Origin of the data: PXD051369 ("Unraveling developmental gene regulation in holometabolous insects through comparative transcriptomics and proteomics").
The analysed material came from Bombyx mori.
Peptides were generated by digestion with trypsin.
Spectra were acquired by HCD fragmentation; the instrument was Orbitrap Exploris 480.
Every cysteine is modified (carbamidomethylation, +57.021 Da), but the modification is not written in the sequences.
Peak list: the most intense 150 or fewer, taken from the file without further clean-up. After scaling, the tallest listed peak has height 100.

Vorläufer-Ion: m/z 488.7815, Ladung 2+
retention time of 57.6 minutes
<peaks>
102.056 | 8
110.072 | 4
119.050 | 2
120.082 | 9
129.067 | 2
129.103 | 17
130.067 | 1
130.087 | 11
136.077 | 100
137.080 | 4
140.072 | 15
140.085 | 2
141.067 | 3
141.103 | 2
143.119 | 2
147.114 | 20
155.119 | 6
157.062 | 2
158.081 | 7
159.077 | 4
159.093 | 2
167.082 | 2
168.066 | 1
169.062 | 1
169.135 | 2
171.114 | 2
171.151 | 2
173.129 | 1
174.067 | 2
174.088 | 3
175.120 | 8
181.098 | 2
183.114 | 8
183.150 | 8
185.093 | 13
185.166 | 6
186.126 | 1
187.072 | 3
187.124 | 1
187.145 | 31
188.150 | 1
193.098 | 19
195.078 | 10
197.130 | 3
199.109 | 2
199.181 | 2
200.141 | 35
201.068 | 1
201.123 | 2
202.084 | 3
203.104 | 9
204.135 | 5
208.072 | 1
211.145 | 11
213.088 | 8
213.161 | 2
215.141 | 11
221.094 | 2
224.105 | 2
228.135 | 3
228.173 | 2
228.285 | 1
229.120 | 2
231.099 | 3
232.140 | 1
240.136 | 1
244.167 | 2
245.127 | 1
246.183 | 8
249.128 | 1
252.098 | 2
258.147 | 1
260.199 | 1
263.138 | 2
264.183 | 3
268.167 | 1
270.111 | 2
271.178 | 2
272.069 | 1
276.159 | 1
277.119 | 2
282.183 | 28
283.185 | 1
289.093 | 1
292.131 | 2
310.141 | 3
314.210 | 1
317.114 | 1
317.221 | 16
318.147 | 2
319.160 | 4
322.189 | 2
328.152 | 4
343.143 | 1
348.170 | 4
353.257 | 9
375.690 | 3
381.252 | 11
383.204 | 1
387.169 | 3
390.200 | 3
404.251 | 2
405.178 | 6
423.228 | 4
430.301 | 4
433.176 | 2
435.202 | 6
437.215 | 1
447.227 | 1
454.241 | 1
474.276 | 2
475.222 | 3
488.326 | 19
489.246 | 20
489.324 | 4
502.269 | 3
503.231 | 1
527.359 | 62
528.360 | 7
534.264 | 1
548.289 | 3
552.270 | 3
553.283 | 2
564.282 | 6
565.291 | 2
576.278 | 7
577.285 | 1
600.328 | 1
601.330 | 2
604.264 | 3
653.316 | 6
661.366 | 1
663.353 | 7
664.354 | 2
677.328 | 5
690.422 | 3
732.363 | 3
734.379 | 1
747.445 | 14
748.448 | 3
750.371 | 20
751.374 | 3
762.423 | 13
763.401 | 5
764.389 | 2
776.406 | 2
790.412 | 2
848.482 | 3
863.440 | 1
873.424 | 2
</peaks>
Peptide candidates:
1. TLVVCSGIK (prob. 0.99)
Elemental formula: C42H77N11O13S
Monoisotopic mass: 975.5423 Da
Error: +6.3 ppm
Backbone bonds with an ion: 7 of 8
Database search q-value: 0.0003
Measured neutral mass: 975.548 Da
Matched peaks:
m/z 187.15: a(2)
m/z 147.11: y(1)
m/z 129.10: y(1)-H2O
m/z 317.22: y(3)
m/z 762.42: y(7)
m/z 130.09: y(1)-NH3
m/z 215.14: b(2)
m/z 663.35: y(6)
m/z 564.28: y(5)
m/z 197.13: b(2)-H2O
m/z 664.35: y(6) 13C
m/z 404.25: y(4)
m/z 260.20: y(2)
m/z 314.21: b(3)
m/z 188.15: a(2) 13C